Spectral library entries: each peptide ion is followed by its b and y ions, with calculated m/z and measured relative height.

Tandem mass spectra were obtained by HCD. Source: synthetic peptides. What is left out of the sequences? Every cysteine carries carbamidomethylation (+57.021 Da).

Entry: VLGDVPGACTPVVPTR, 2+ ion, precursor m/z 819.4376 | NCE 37
[
  175.119 [31] <y1>
  213.160 [42] <b2>
  270.181 [6] <b3>
  373.219 [27] <y3>
  385.208 [26] <b4>
  472.288 [6] <y4>
  577.803 [10] <y11 2+>
  668.409 [29] <y6>
  769.457 [7] <y7>
  929.487 [10] <y8>
  1000.524 [5] <y9>
  1057.546 [15] <y10>
  1154.599 [100] <y11>
  1253.667 [5] <y12>
  1425.715 [8] <y14>
]

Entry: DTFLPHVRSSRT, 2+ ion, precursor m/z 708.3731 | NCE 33
[
  120.066 [2] <y1>
  217.082 [7] <b2>
  276.167 [1] <y2>
  363.199 [2] <y3>
  364.150 [15] <b3>
  421.733 [1] <y7 2+>
  450.231 [4] <y4>
  470.260 [16] <y8 2+>
  477.234 [3] <b4>
  526.802 [4] <y9 2+>
  574.287 [1] <b5>
  600.336 [27] <y10 2+>
  606.332 [1] <y5>
  648.844 [17] <b11 2+>
  650.860 [100] <y11 2+>
  705.400 [1] <y6>
  711.346 [1] <b6>
  810.414 [1] <b7>
  939.512 [7] <y8>
  966.516 [1] <b8>
  1053.548 [1] <b9>
  1140.580 [1] <b10>
]

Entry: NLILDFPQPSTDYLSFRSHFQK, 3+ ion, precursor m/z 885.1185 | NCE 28
[
  147.113 [8] <y1>
  228.134 [65] <b2>
  341.218 [68] <b3>
  422.240 [5] <y3>
  454.302 [6] <b4>
  569.329 [8] <b5>
  646.331 [5] <y5>
  716.398 [6] <b6>
  764.881 [5] <y12 2+>
  856.923 [42] <y14 2+>
  969.479 [100] <y16 2+>
  1043.013 [37] <y17 2+>
  1100.526 [29] <y18 2+>
  1157.069 [68] <y19 2+>
  1213.611 [21] <y20 2+>
  1712.839 [12] <y14>
]

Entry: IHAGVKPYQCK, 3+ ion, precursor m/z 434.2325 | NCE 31
[
  147.113 [37] <y1>
  251.150 [69] <b2>
  307.143 [47] <y2>
  322.187 [14] <b3>
  348.163 [43] <y5 2+>
  412.210 [15] <y6 2+>
  435.202 [14] <y3>
  490.255 [24] <y8 2+>
  525.774 [100] <y9 2+>
  594.303 [51] <y10 2+>
  598.265 [22] <y4>
  695.318 [99] <y5>
  823.413 [12] <y6>
]